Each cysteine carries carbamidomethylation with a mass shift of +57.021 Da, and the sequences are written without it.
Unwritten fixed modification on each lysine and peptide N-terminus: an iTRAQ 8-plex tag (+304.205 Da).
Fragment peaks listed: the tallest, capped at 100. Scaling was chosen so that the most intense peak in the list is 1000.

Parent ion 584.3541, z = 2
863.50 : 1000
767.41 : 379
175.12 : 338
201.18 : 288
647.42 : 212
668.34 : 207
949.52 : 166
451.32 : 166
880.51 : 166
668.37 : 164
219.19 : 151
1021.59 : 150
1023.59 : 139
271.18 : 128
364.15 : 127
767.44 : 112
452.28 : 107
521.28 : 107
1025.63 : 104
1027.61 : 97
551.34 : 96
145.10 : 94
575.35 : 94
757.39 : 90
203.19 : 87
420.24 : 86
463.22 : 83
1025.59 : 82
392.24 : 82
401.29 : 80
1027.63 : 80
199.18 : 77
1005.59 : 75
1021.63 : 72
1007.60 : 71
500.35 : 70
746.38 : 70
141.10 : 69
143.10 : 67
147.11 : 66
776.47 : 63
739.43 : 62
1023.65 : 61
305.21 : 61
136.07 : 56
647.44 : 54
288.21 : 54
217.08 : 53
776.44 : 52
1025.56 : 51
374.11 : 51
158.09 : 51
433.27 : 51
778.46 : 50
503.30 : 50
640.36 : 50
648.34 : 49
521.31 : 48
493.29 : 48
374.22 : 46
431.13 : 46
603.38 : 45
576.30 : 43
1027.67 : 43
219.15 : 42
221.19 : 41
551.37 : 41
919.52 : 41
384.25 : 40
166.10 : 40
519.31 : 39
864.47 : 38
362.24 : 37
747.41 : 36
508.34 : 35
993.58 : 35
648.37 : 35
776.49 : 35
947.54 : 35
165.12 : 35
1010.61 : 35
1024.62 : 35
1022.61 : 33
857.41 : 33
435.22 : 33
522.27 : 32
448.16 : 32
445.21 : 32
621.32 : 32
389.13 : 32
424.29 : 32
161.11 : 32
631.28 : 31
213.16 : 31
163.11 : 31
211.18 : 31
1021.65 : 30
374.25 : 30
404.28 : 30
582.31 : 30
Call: SEFVILR
ID confidence: confident
Runners-up: -
Theoretical neutral mass: 1166.6966 Da | Precursor error: -2.5 ppm | Explained intensity: 27% | Observed mass: 1166.694 Da
Fragment ions:
* 158.09 = y1-17
* 175.12 = y1
* 271.18 = y2-17
* 305.21 = tag ion
* 384.25 = y3-17
* 392.24 = b1
* 401.29 = y3
* 493.29 = a2
* 500.35 = y4
* 521.28 = b2
* 575.35 = precursor-18^2+
* 640.36 = a3
* 647.42 = y5
* 668.34 = b3
* 739.43 = a4
* 767.41 = b4
* 776.47 = y6
* 880.51 = b5
* 993.58 = b6

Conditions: This sample is of Felis catus origin. Recorded for this sample: time: 7 days post-infection. Enzyme: trypsin. The spectra were recorded on TripleTOF 5600.